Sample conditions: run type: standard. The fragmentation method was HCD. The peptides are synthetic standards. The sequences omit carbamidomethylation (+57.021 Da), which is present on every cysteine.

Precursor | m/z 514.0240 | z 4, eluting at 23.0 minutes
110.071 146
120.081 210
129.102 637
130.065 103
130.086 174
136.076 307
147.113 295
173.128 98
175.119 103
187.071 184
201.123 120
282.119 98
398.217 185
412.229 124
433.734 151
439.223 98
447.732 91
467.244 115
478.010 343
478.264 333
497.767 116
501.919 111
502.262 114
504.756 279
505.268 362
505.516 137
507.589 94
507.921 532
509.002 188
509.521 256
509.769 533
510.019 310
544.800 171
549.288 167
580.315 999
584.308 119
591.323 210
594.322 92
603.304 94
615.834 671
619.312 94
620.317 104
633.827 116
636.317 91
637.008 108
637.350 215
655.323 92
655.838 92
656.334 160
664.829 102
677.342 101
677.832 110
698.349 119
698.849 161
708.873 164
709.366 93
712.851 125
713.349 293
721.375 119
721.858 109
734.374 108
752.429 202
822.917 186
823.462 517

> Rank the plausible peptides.
GSHLKNWAANRPPNTYVK 0.99

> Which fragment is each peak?
y10(2+): 580.315
y11(2+): 615.834
y1-18: 129.102
precursor-17(4+): 509.769
y16(4+): 478.010
y16(4+) M+1: 478.264
precursor-17(4+) M+1: 510.019
immonium Y: 136.076
y1: 147.113
precursor-18(4+): 509.521
b6: 637.350
y15(3+): 591.323
b15(2+): 822.917
y1-17: 130.086
y9(2+): 544.800
y12(2+): 708.873
immonium H: 110.071
y16(3+): 637.008
b6-17: 620.317
b8-17(2+): 439.223
b3: 282.119
b16(3+): 603.304
b8(2+): 447.732